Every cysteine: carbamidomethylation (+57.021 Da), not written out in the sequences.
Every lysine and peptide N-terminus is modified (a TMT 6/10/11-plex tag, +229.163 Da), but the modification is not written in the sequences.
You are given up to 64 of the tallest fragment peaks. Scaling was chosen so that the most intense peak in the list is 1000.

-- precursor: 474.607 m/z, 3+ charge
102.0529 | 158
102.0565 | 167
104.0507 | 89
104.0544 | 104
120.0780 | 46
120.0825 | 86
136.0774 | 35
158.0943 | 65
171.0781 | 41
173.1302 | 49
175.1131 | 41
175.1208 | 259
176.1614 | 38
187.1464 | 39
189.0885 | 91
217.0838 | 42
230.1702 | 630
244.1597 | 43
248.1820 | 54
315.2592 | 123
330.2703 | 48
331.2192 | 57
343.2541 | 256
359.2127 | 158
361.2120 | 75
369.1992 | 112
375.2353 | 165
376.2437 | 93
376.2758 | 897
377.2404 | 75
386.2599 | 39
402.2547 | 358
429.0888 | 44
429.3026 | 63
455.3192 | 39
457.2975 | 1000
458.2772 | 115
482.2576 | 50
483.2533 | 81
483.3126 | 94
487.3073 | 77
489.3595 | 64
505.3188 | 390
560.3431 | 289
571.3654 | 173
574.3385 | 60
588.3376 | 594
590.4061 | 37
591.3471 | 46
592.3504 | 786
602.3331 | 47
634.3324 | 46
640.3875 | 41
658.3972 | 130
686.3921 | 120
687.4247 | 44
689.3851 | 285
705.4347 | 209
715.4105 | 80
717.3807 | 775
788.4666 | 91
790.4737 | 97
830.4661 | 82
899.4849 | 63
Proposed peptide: LNMELSEK (very high)
Modified residues: only the fixed ones; Elemental formula: C56[13C]8H110N12[15N]2O19S; Theoretical neutral mass: 1420.8001 Da; Bond coverage: 7 of 7; From protein: Endoplasmic reticulum resident protein 29 (Erp29, P52555); Organism: Rattus norvegicus; Measured neutral mass: 1420.799 Da; Order not fixed by the main ion series: none
Peak annotations: immonium E (102.0565); immonium M (104.0544); int. SE-CO (189.0885); int. SE (217.0838); tag ion (230.1702); y2-H2O(2+) (244.1597); a1 (315.2592); b1 (343.2541); y1 (376.2758); a2 (429.3026); b2 (457.2975); y2-H2O (487.3073); y2 (505.3188); a3 (560.3431); y3-H2O (574.3385); b3 (588.3376); y3 (592.3504); y4-H2O (687.4247); a4 (689.3851); y4 (705.4347); b4 (717.3807); b5 (830.4661); b6-H2O (899.4849)

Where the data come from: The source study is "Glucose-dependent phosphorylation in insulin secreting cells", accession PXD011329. The origin of the sample is Rattus norvegicus. Proteolytic enzyme: trypsin. Mass spectrometer used: LTQ Orbitrap Elite.